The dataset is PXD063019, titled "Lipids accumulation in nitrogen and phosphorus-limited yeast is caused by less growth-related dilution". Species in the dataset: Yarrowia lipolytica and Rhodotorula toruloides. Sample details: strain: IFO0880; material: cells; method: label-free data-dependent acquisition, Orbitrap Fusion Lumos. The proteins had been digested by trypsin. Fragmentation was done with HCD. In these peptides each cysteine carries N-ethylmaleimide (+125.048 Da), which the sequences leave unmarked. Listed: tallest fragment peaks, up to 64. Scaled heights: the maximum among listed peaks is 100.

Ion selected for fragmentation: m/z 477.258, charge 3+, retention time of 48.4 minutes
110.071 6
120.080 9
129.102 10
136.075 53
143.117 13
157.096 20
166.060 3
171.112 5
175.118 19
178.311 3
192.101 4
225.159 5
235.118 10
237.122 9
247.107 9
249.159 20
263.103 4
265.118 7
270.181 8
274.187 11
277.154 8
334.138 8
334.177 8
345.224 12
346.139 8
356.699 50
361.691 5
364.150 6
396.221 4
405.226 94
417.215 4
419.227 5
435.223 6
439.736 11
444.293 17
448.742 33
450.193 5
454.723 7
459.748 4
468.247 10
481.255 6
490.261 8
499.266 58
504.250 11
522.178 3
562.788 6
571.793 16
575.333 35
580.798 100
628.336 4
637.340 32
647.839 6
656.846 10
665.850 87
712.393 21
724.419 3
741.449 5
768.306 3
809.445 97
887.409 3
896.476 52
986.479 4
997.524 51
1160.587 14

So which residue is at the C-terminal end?
Arginine (R)

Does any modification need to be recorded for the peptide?
Nope.

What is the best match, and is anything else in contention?
VGLYTSPHMVAVR - high

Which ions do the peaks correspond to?
580.798 (y(10)^2), 809.445 (y(7)), 405.226 (y(7)^2), 665.850 (y(12)^2), 499.266 (y(9)^2), 136.075 (Imm-Y), 896.476 (y(8)), 997.524 (y(9)), 356.699 (y(6)^2), 575.333 (y(5)), 448.742 (y(8)^2), 637.340 (y(11)^2), 712.393 (y(6)), 157.096 (b(2)), 249.159 (LY-28 internal), 175.118 (y(1)), 444.293 (y(4)), 571.793 (y(10)-18^2), 1160.587 (y(10)), 143.117 (GL-28 internal), 345.224 (y(3)), 274.187 (y(2)), 439.736 (y(8)-18^2), 656.846 (y(12)-18^2), 129.102 (a(2)), 235.118 (PH internal), 247.107 (YT-18 internal), 237.122 (YT-28 internal), 270.181 (b(3)), 334.177 (GLY internal), 277.154 (LY internal), 490.261 (y(9)-18^2), 265.118 (YT internal), 110.071 (Imm-H), 435.223 (GLYT internal), 171.112 (GL internal), 986.479 (b(9))

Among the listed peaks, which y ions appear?
y1, y2, y3, y4, y5, y6, y7, y8, y9, y10, y11 and y12.

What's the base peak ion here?
m/z: 580.798 | Ion: y(10)^2 | Description: the last 10 residues (YTSPHMVAVR), charge 2+